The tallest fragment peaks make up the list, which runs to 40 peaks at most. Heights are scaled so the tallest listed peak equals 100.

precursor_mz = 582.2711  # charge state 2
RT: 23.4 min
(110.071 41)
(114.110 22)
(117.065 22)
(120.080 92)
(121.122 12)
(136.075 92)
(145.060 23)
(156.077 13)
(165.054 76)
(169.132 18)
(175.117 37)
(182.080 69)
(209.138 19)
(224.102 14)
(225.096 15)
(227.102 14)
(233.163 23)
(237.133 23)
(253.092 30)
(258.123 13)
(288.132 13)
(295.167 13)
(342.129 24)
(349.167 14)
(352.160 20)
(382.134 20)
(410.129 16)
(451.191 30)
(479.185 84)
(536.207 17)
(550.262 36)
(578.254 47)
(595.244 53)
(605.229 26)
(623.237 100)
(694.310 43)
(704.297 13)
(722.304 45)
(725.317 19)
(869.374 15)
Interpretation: SGPEDHVFIY
Estimated probability: 99%
Close rivals: none close
Modified residues: none
Calculated mass: 1162.5295 Da
Share of listed intensity explained: 74%
Cleavages seen: 5 of 9
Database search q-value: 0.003
Peptide ends: one end was not made by the enzyme
Residues whose order the peaks leave open: S1-G2, P3-H6
Peak labels: 182.080 [y1] | 295.167 [y2] | 145.060 [b2] | 623.237 [b6] | 722.304 [b7] | 869.374 [b8] | 224.102 [b3-H2O] | 605.229 [b6-H2O] | 704.297 [b7-H2O] | 117.065 [a2] | 595.244 [a6] | 694.310 [a7] | 209.138 [internal HV-CO] | 225.096 [internal DH-CO] | 227.102 [internal PE] | 237.133 [internal HV] | 253.092 [internal DH] | 342.129 [internal PED] | 352.160 [internal DHV] | 382.134 [internal EDH] | 479.185 [internal PEDH] | 578.254 [internal PEDHV] | 725.317 [internal PEDHVF] | 110.071 [imm(H)] | 120.080 [imm(F)] | 136.075 [imm(Y)]

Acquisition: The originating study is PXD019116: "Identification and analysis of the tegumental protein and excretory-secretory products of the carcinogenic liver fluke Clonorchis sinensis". Organisms in this study: Rattus norvegicus and Clonorchis sinensis. Digestion: trypsin. Spectra from LTQ Orbitrap Elite.